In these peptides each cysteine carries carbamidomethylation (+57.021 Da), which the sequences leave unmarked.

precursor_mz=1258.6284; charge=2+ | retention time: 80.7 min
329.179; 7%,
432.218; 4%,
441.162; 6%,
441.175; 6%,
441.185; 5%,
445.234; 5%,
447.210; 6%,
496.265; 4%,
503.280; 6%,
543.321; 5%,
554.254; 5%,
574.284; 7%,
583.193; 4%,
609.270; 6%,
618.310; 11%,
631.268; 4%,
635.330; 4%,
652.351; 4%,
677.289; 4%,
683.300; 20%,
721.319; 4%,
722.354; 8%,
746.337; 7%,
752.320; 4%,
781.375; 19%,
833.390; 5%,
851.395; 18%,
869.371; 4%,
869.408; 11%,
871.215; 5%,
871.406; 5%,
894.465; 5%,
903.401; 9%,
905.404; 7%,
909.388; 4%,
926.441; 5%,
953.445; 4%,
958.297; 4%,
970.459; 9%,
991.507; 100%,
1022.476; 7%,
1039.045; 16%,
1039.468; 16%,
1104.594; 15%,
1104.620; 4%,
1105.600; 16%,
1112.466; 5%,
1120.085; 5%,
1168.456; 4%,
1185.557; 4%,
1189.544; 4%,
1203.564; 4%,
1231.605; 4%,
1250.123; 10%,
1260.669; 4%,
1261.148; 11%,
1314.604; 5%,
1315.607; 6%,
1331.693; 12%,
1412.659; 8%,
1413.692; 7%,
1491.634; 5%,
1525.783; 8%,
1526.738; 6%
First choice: NYYLESVTSGAQVIPLYDEQVK
Confidence: 99%
Formula: C114H174N26O38; Calculated monoisotopic mass: 2515.2482 Da; Intensity explained: 55%; Bond coverage: 13 of 21; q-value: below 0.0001; Neutral mass: 2515.242 Da; Stretches of unproven order: N1-Y2, S6-V7, S9-A11, Q12-V13, E19-K22
Labelled peaks:
mz,ion
503.28,y4
618.31,y5
781.38,y6
894.47,y7
991.51,y8
1104.59,y9
1120.09,y20++
441.18,b3
554.25,b4
683.30,b5
869.41,b7
970.46,b8
1185.56,b11
1412.66,b13
1525.78,b14
752.32,b6-H2O
851.40,b7-H2O
1039.47,b9-H2O
1250.12,p-NH3++
746.34,int(PLYDEQ)
1105.60,y9 iso1

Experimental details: The sample was prepared from Adineta vaga. Soluble protein extraction by Dounce lysis, dialysis, FASP tryptic digestion, nanoUHPLC (C18 25 cm) on timsTOF Pro (Bruker) nanoLC-MS/MS. Protease used: trypsin. Data were collected on timsTOF Pro.